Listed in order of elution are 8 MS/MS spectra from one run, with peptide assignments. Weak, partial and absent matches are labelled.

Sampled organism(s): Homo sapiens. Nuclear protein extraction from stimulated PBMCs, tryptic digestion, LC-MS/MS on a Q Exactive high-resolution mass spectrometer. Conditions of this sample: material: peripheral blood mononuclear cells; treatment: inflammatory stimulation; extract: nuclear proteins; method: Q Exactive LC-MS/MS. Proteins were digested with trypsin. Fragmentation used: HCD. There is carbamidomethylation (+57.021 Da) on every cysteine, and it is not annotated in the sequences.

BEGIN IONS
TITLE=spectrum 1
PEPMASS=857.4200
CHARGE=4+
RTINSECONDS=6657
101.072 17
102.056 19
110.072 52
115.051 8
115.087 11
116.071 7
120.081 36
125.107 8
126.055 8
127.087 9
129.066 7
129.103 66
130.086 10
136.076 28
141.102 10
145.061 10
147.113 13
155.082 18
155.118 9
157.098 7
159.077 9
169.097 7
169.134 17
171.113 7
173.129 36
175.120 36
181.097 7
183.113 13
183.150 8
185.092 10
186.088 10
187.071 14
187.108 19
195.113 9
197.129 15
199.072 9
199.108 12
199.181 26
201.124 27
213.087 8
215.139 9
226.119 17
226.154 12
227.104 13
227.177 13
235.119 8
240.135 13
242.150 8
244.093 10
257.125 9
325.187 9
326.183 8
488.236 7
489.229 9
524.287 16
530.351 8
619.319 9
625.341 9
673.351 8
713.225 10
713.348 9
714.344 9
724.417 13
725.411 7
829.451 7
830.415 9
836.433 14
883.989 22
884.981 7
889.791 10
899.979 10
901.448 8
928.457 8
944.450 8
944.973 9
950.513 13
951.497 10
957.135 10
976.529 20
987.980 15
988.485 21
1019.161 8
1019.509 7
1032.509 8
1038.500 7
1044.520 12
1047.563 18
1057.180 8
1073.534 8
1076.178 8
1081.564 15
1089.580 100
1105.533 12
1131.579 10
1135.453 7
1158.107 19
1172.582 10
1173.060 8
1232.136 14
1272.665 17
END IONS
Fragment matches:
| m/z | ion |
|---|---|
| 175.120 | y1 +R |
| 625.341 | y6 |
| 724.417 | y7 +V |
| 950.513 | y9 +PE |
| 1047.563 | y10 +P |
| 524.287 | y10++ |
| 1272.665 | y12 +PQ |
| 883.989 | y16++ |
| 976.529 | y18++ +GQ |
| 1089.580 | y20++ +PE |
| 1158.107 | y21++ +H |
| 201.124 | b2 +LS |
| 326.183 | y3-NH3 |
| 836.433 | y8-NH3 |
| 183.113 | b2-H2O |
| 240.135 | b3-H2O |
| 173.129 | a2 |
| 244.093 | int(GGE) |
| 489.229 | int(GFFH) |
| 101.072 | Q immonium |
| 102.056 | E immonium |
| 110.072 | H immonium |
| 120.081 | F immonium |
Leading candidate: LSGGGGESDGFFHPEGQPQRLPQPPEVGPQPAR selected as M+1
P(correct): 90%
Elemental formula: C150H225N45O48 | Cleavages seen: 11 of 32 | Protein match: RNA-binding protein 33 (RBM33, Q96EV2) | Organism: Homo sapiens

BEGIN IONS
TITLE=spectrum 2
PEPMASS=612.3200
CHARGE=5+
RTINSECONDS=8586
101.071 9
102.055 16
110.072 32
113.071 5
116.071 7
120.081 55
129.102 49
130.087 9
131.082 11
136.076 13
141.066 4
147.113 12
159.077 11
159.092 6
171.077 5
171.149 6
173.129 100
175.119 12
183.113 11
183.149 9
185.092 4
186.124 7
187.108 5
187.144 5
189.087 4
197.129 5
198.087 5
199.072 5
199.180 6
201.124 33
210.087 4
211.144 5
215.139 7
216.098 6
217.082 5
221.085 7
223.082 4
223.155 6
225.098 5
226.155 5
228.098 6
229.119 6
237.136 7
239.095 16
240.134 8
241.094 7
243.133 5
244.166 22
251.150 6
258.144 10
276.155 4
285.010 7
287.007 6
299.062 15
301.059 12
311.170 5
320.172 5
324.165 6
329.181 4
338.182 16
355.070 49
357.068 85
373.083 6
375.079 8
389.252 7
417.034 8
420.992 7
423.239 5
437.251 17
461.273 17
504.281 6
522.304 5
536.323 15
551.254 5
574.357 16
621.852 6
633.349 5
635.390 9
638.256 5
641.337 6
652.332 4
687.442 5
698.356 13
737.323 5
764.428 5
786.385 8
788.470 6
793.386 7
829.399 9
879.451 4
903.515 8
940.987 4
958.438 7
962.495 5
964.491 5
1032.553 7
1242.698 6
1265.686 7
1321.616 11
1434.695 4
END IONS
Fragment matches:
| m/z | ion |
|---|---|
| 147.113 | y1 +K |
| 276.155 | y2 +E |
| 461.273 | y4 +GK |
| 574.357 | y5 +L |
| 687.442 | y6 +L |
| 903.515 | y8 +DT |
| 1032.553 | y9 +E |
| 1242.698 | y11 +PL |
| 621.852 | y11++ |
| 201.124 | b2 +IS |
| 338.182 | b3 +H |
| 437.251 | b4 +V |
| 536.323 | b5 +V |
| 635.390 | b6 +V |
| 764.428 | b7 +E |
| 879.451 | b8 +D |
| 1265.686 | b12 |
| 633.349 | b12++ |
| 129.102 | y1-H2O |
| 130.087 | y1-NH3 |
| 258.144 | y2-H2O |
| 183.113 | b2-H2O |
| 320.172 | b3-H2O |
| 962.495 | b9-H2O |
| 173.129 | a2 |
| 324.165 | int(SHV) |
| 423.239 | int(SHVV) |
| 102.055 | E immonium |
| 110.072 | H immonium |
| 120.081 | F immonium |
Leading candidate: ISHVVVEDTVVSDKCFPLEDTLLGKEK
P(correct): 99%
Elemental formula: C135H221N33O45S | Cleavages seen: 16 of 26 | Protein match: Wings apart-like protein homolog (WAPL, Q7Z5K2) | Organism: Homo sapiens

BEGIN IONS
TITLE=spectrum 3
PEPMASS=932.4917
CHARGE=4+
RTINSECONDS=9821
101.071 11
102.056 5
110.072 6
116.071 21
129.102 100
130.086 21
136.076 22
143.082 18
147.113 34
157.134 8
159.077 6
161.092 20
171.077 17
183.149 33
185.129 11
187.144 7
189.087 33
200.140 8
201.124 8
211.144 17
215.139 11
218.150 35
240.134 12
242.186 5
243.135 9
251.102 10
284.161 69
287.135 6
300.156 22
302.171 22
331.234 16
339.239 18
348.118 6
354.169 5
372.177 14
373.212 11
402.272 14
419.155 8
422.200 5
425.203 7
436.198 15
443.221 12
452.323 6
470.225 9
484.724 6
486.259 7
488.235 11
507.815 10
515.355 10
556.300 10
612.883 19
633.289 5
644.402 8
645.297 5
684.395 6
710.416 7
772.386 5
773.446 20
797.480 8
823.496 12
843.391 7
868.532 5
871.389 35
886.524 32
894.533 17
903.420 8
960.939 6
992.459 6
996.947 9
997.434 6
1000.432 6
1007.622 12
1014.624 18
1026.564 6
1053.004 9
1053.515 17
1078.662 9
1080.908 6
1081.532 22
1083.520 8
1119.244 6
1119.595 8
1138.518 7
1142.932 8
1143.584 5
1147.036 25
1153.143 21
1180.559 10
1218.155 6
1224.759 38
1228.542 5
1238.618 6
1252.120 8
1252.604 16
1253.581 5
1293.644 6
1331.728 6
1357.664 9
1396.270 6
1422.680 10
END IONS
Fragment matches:
| m/z | ion |
|---|---|
| 147.113 | y1 +K |
| 218.150 | y2 +A |
| 331.234 | y3 +L |
| 402.272 | y4 +A |
| 515.355 | y5 +L |
| 644.402 | y6 +E |
| 773.446 | y7 +E |
| 886.524 | y8 +I |
| 1014.624 | y9 +K |
| 507.815 | y9++ |
| 1224.759 | y11 +PL |
| 612.883 | y11++ |
| 1153.143 | y21++ |
| 1331.728 | y24++ +DLE |
| 189.087 | b2 +ST |
| 302.171 | b3 +L |
| 373.212 | b4 +A |
| 488.235 | b5 +D |
| 1180.559 | b11 |
| 1293.644 | b12 +L |
| 1422.680 | b13 +E |
| 1147.036 | b21++ |
| 1252.120 | b23++ +PL |
| 129.102 | y1-H2O |
| 130.086 | y1-NH3 |
| 200.140 | y2-H2O |
| 201.124 | y2-NH3 |
| 171.077 | b2-H2O |
| 284.161 | b3-H2O |
| 470.225 | b5-H2O |
| 633.289 | b6-H2O |
| 1138.518 | b21-NH3++ |
| 161.092 | a2 |
| 157.134 | int(LA-CO) |
| 159.077 | int(SA) |
| 183.149 | int(PL-CO) |
| 185.129 | int(LA) |
| 187.144 | int(TL-CO) |
| 211.144 | int(PL) |
| 215.139 | int(TL) |
| 242.186 | int(LK) |
| 243.135 | int(LE) |
| 251.102 | int(YS) |
| 287.135 | int(SAQ) |
| 300.156 | int(LAD) |
| 339.239 | int(PLK) |
| 354.169 | int(IEE-H2O) |
| 372.177 | int(IEE) |
| 452.323 | int(LPLK) |
| 486.259 | int(KDLE) |
| 101.071 | Q immonium |
| 102.056 | E immonium |
| 136.076 | Y immonium |
Leading candidate: STLADYSAQKDLEPESDRSAQPLPLKIEELALAK
P(correct): 99%
Elemental formula: C163H268N42O57 | Cleavages seen: 19 of 33 | Protein match: Apoptotic chromatin condensation inducer in the nucleus (ACIN1, Q9UKV3) | Organism: Homo sapiens

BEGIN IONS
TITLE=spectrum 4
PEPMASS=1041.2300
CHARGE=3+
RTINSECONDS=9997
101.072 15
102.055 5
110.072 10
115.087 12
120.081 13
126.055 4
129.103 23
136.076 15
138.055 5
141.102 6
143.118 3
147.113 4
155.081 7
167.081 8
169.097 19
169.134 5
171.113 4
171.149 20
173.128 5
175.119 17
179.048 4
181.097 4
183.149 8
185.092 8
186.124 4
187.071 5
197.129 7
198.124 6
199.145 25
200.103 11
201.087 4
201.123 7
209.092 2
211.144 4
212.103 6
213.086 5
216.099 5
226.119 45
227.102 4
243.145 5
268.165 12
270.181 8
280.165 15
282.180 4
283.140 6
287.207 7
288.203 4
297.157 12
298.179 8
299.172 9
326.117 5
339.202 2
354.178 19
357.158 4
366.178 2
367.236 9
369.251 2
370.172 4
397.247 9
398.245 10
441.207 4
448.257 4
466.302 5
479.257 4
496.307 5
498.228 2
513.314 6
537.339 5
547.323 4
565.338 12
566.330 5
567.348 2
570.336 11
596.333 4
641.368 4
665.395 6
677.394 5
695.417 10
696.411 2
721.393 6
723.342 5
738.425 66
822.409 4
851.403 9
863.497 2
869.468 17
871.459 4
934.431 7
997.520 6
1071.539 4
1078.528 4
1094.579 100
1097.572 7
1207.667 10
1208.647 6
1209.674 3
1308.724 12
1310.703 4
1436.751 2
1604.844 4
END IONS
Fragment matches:
| m/z | ion |
|---|---|
| 175.119 | y1 +R |
| 288.203 | y2 +I |
| 513.314 | y4 +PQ |
| 570.336 | y5 +G |
| 641.368 | y6 +A |
| 738.425 | y7 +P |
| 869.468 | y8 +M |
| 997.520 | y9 +Q |
| 1094.579 | y10 +P |
| 1207.667 | y11 +L |
| 1308.724 | y12 +T |
| 1436.751 | y13 +Q |
| 1604.844 | y15 +PA |
| 199.145 | b2 +VV |
| 270.181 | b3 +A |
| 398.245 | b4 +Q |
| 695.417 | b7 +PSL |
| 863.497 | b9 +PA |
| 721.393 | y7-NH3 |
| 1071.539 | y21-NH3++ |
| 677.394 | b7-H2O |
| 171.149 | a2 |
| 212.103 | int(GGP) |
| 226.119 | int(GPA) |
| 268.165 | int(PAV) |
| 280.165 | int(PSL-H2O) |
| 282.180 | int(LPA) |
| 283.140 | int(GPQ) |
| 297.157 | int(AQP) |
| 298.179 | int(PSL) |
| 299.172 | int(VAQ) |
| 339.202 | int(LPQ) |
| 354.178 | int(PQQ) |
| 357.158 | int(PQM) |
| 441.207 | int(PQQS) |
| 498.228 | int(PQQSG) |
| 565.338 | int(PSLPAV) |
| 101.072 | Q immonium |
Leading candidate: VVAQPSLPAVPQQSGGPAQTLPQMPAGPQIR selected as M+1
P(correct): 90%
Elemental formula: C137H226N40O41S | Cleavages seen: 18 of 30 | Protein match: Nuclear factor related to kappa-B-binding protein (NFRKB, Q6P4R8) | Organism: Homo sapiens

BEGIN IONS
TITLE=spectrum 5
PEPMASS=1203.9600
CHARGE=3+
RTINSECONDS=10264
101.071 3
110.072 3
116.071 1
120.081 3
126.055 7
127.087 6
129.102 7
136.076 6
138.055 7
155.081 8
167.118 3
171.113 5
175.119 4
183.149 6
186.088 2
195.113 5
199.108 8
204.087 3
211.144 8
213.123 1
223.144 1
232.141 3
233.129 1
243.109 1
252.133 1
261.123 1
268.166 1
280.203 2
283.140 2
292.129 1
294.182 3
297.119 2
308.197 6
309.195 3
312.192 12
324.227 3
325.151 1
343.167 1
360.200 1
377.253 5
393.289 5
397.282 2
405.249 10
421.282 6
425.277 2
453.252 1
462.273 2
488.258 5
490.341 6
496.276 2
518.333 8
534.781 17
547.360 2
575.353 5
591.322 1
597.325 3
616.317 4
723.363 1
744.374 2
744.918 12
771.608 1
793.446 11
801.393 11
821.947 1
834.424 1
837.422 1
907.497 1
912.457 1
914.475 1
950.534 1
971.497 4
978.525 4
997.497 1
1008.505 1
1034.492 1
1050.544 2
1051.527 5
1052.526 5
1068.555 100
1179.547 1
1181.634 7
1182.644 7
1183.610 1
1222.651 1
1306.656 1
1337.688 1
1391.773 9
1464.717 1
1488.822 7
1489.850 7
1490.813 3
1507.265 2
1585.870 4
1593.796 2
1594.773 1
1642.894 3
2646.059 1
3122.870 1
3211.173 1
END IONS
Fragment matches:
| m/z | ion |
|---|---|
| 175.119 | y1 +R |
| 232.141 | y2 +G |
| 360.200 | y3 +Q |
| 488.258 | y5 +GA |
| 616.317 | y6 +Q |
| 744.374 | y7 +Q |
| 801.393 | y8 +G |
| 914.475 | y9 +L |
| 971.497 | y10 +G |
| 1068.555 | y11 +P |
| 534.781 | y11++ |
| 1181.634 | y12 +I |
| 591.322 | y12++ |
| 1391.773 | y14 +PL |
| 1488.822 | y15 +P |
| 744.918 | y15++ |
| 1585.870 | y16 +P |
| 793.446 | y16++ |
| 1642.894 | y17 +G |
| 821.947 | y17++ |
| 199.108 | b2 +TP |
| 312.192 | b3 +L |
| 425.277 | b4 +L |
| 597.325 | b6 +GD |
| 907.497 | b9 +GPR |
| 978.525 | b10 +A |
| 1222.651 | b12 +PF |
| 1593.796 | b15 +NQE |
| 343.167 | y3-NH3 |
| 1051.527 | y11-NH3 |
| 294.182 | b3-H2O |
| 171.113 | a2 |
| 397.282 | a4 |
| 950.534 | a10 |
| 127.087 | int(GP-CO) |
| 155.081 | int(GP) |
| 167.118 | int(PP-CO) |
| 183.149 | int(PL-CO) |
| 186.088 | int(GQ) |
| 195.113 | int(PP) |
| 211.144 | int(PL) |
| 243.109 | int(NQ) |
| 252.133 | int(GPP) |
| 268.166 | int(IPG) |
| 308.197 | int(PPL) |
| 324.227 | int(PLL) |
| 405.249 | int(PPPL) |
| 421.282 | int(PPLI) |
| 496.276 | int(PLLGD) |
| 518.333 | int(PPPLI) |
| 575.353 | int(PPLIPG) |
| 101.071 | Q immonium |
| 120.081 | F immonium |
| 1052.526 | y11-NH3 isotope |
| 1182.644 | y12 isotope |
Leading candidate: TPLLGDGPRAPFNQEGQSTGPPPLIPGLGQQGAQGR selected as M+1
P(correct): 65%
Also possible: TPLLGDGPRAPFN(deam)QEGQSTGPPPLIPGLGQQGAQGR (prob. 20%)
Protein match: pre-mRNA 3' end processing protein WDR33 (WDR33, Q9C0J8) | Organism: Homo sapiens

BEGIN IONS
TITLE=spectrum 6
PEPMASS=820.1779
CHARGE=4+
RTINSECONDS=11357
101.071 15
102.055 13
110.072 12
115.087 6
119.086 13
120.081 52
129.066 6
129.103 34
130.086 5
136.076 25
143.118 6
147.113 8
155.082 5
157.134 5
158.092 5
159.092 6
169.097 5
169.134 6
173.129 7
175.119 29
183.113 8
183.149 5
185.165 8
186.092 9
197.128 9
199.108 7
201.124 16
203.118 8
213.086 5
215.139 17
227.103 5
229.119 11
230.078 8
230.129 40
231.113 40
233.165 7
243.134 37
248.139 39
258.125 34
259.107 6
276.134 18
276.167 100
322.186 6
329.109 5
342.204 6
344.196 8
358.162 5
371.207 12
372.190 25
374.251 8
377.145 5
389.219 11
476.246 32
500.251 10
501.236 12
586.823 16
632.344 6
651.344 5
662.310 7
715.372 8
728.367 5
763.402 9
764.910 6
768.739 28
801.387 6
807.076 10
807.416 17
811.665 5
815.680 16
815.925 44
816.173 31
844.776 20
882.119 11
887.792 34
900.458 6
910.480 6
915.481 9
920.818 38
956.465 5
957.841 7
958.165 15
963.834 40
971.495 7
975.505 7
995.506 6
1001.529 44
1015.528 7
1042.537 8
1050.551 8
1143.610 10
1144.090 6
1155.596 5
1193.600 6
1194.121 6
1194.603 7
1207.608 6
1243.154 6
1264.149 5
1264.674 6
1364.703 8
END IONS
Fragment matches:
| m/z | ion |
|---|---|
| 175.119 | y1 +R |
| 276.167 | y2 +T |
| 476.246 | y4 +AE |
| 662.310 | y6 +AD |
| 586.823 | y11++ |
| 651.344 | y12++ +E |
| 715.372 | y13++ +Q |
| 764.910 | y14++ +V |
| 910.480 | y16++ +KY |
| 768.739 | y20+++ |
| 807.076 | y21+++ +D |
| 844.776 | y22+++ +L |
| 887.792 | y23+++ +E |
| 920.818 | y24+++ +V |
| 963.834 | y25+++ +E |
| 1050.551 | y27+++ +FL |
| 276.134 | b2 +QF |
| 389.219 | b3 +L |
| 158.092 | y1-NH3 |
| 801.387 | y7-NH3 |
| 900.458 | y8-NH3 |
| 971.495 | y9-NH3 |
| 1042.537 | y10-NH3 |
| 1143.610 | y20-H2O++ |
| 1144.090 | y20-NH3++ |
| 258.125 | b2-H2O |
| 259.107 | b2-NH3 |
| 371.207 | b3-H2O |
| 372.190 | b3-NH3 |
| 500.251 | b4-H2O |
| 501.236 | b4-NH3 |
| 728.367 | b6-H2O |
| 956.465 | b8-H2O |
| 101.071 | a1 |
| 248.139 | a2 |
| 815.680 | prec-H2O++++ |
| 815.925 | prec-NH3++++ |
| 201.124 | int(EV-CO) |
| 215.139 | int(LE-CO) |
| 229.119 | int(EV) |
| 243.134 | int(LE) |
| 342.204 | int(LEV) |
| 358.162 | int(EVE) |
| 102.055 | E immonium |
| 120.081 | F immonium |
| 136.076 | Y immonium |
| 807.416 | y21+++ isotope |
| 816.173 | prec-NH3++++ isotope |
Leading candidate: QFLEVELDQAREKYVQELAAVRADAETR
P(correct): 99%
Elemental formula: C142H229N41O48 | Cleavages seen: 17 of 27 | Protein match: Nuclear mitotic apparatus protein 1 (NUMA1, Q14980) | Organism: Homo sapiens

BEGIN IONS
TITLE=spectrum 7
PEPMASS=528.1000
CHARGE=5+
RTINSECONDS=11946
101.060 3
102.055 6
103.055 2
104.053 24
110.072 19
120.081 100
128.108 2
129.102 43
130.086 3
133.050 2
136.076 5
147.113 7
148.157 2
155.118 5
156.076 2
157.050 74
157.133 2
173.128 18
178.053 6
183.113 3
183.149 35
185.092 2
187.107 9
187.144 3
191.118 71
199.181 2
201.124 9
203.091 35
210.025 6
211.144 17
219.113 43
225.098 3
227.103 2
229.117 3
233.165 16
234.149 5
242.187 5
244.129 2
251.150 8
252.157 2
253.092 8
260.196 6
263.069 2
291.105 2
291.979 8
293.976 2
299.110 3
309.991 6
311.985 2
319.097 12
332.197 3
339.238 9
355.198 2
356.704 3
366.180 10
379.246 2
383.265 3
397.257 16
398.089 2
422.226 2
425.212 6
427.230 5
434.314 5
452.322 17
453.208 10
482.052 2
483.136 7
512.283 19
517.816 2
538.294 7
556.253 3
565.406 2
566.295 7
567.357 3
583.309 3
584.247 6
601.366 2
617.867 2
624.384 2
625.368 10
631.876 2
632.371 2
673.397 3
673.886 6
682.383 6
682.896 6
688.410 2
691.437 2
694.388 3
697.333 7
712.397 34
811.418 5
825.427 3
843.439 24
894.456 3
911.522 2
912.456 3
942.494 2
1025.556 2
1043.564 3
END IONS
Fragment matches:
| m/z | ion |
|---|---|
| 147.113 | y1 +K |
| 260.196 | y2 +L |
| 397.257 | y3 +H |
| 512.283 | y4 +D |
| 625.368 | y5 +I |
| 712.397 | y6 +S |
| 356.704 | y6++ |
| 843.439 | y7 +M |
| 422.226 | y7++ |
| 1043.564 | y9 +TV |
| 219.113 | b2 +AF |
| 332.197 | b3 +L |
| 129.102 | y1-H2O |
| 130.086 | y1-NH3 |
| 242.187 | y2-H2O |
| 379.246 | y3-H2O |
| 694.388 | y6-H2O |
| 825.427 | y7-H2O |
| 1025.556 | y9-H2O |
| 191.118 | a2 |
| 173.128 | int(TV-CO) |
| 183.113 | int(TV-H2O) |
| 183.149 | int(LP-CO) |
| 201.124 | int(TV) |
| 211.144 | int(LP) |
| 225.098 | int(DH-CO) |
| 227.103 | int(PE) |
| 229.117 | int(LD) |
| 251.150 | int(HL) |
| 253.092 | int(DH) |
| 339.238 | int(PIK) |
| 355.198 | int(PEK) |
| 366.180 | int(IDH) |
| 452.322 | int(LPIK) |
| 453.208 | int(SIDH) |
| 583.309 | int(PEKLD) |
| 102.055 | E immonium |
| 104.053 | M immonium |
| 110.072 | H immonium |
| 120.081 | F immonium |
Leading candidate: AFLPIKLPEKLDVETVMSIDHLK
P(correct): 99%
Elemental formula: C122H202N28O34S | Cleavages seen: 10 of 22 | Protein match: Protein TASOR (TASOR, Q9UK61) | Organism: Homo sapiens

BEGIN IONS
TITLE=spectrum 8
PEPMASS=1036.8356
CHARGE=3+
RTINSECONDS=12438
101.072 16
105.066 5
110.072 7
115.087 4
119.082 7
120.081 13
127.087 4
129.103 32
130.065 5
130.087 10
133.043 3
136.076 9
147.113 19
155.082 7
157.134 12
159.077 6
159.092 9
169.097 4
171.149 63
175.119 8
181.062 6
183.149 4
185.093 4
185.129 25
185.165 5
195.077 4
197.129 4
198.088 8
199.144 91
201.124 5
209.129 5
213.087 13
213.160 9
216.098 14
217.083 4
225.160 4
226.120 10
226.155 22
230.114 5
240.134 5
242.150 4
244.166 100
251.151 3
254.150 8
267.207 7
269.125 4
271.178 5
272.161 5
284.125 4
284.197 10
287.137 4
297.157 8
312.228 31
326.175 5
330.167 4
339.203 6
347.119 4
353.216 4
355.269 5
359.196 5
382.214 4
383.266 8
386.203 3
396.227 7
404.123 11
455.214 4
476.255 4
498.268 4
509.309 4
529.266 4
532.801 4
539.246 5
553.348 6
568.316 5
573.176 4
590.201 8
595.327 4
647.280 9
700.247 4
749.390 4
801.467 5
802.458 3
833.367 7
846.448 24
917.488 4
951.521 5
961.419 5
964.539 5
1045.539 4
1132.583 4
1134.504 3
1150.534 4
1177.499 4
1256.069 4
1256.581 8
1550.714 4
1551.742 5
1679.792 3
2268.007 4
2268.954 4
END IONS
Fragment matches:
| m/z | ion |
|---|---|
| 147.113 | y1 +K |
| 244.166 | y2 +P |
| 359.196 | y3 +D |
| 647.280 | y5 +CQ |
| 833.367 | y6 +W |
| 961.419 | y7 +Q |
| 1256.069 | y20++ |
| 199.144 | b2 +VV |
| 312.228 | b3 +L |
| 383.266 | b4 +A |
| 129.103 | y1-H2O |
| 130.087 | y1-NH3 |
| 226.155 | y2-H2O |
| 171.149 | a2 |
| 355.269 | a4 |
| 157.134 | int(LA-CO) |
| 159.077 | int(AS) |
| 185.093 | int(PD-CO) |
| 185.129 | int(LA) |
| 185.165 | int(VL-CO) |
| 198.088 | int(SQ-H2O) |
| 213.087 | int(PD) |
| 213.160 | int(VL) |
| 216.098 | int(SQ) |
| 226.120 | int(QP) |
| 242.150 | int(IQ) |
| 254.150 | int(LAS-H2O) |
| 269.125 | int(ASQ-H2O) |
| 272.161 | int(LAS) |
| 284.197 | int(VLA) |
| 287.137 | int(ASQ) |
| 347.119 | int(WC) |
| 404.123 | int(CQD) |
| 455.214 | int(PDLE) |
| 590.201 | int(WCQD) |
| 101.072 | Q immonium |
| 120.081 | F immonium |
| 133.043 | C(cam) immonium |
| 159.092 | W immonium |
| 1256.581 | y20++ isotope |
Leading candidate: VVLASQPDLECGFSRDLFIQWCQDPK
P(correct): 90%
Elemental formula: C138H210N36O42S2 | Cleavages seen: 10 of 25 | Protein match: Cleavage and polyadenylation specificity factor subunit 2 (CPSF2, Q9P2I0) | Organism: Homo sapiens